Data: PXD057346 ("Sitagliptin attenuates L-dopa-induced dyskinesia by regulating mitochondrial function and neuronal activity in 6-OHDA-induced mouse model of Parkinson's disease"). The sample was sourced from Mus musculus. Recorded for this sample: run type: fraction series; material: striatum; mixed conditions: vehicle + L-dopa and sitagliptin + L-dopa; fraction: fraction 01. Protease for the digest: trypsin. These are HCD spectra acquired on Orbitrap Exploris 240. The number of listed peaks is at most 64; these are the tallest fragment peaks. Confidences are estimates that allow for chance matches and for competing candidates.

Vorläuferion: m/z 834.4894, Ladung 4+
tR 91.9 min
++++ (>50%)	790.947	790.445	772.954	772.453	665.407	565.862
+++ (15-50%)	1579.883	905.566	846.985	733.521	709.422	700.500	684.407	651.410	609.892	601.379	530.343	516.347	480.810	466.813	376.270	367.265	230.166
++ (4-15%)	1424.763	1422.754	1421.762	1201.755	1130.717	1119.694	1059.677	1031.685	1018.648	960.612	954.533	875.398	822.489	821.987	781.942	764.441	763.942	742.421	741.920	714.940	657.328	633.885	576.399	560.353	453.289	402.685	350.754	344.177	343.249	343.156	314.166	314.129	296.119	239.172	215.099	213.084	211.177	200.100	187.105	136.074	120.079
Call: [+229.1629]-LK[+229.1629]PYVAAQVDVLPDTFTLGDK[+229.1629]K[+229.1629]
Conf.: secure
Other candidates: none in contention
PTMs: a TMT 6/10/11-plex tag on the N-terminus, a TMT 6/10/11-plex tag on K2, a TMT 6/10/11-plex tag on K21 and a TMT 6/10/11-plex tag on K22
Precursor error: -13.1 ppm
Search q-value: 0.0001
Protein: Receptor-type tyrosine-protein phosphatase F (Ptprf, A2A8L5)
Marked peaks: 376.27 [y1]; 733.52 [y2]; 367.27 [y2^2]; 905.57 [y4]; 453.29 [y4^2]; 1018.65 [y5]; 1119.69 [y6]; 560.35 [y6^2]; 633.89 [y7^2]; 684.41 [y8^2]; 741.92 [y9^2]; 1579.88 [y10]; 790.45 [y10^2]; 846.99 [y11^2]; 343.25 [b1]; 700.50 [b2]; 350.75 [b2^2]; 960.61 [b4]; 480.81 [b4^2]; 1059.68 [b5]; 530.34 [b5^2]; 1130.72 [b6]; 565.86 [b6^2]; 1201.76 [b7]; 601.38 [b7^2]; 665.41 [b8^2]; 714.94 [b9^2]; 772.45 [b10^2]; 821.99 [b11^2]; 763.94 [b10-NH3^2]; 1031.69 [a5]; 187.11 [int. VD-CO]; 200.10 [int. AQ]; 213.08 [int. PD]; 215.10 [int. VD]; 296.12 [int. PDT-H2O]; 314.13 [int. PDT]; 314.17 [int. VDV]; 343.16 [int. QVD]; 120.08 [immonium F]; 136.07 [immonium Y]; 230.17 [intact tag]; 742.42 [y9^2+i]; 764.44 [b10-NH3^2+i]; 772.95 [b10^2+i]; 790.95 [y10^2+i]; 822.49 [b11^2+i]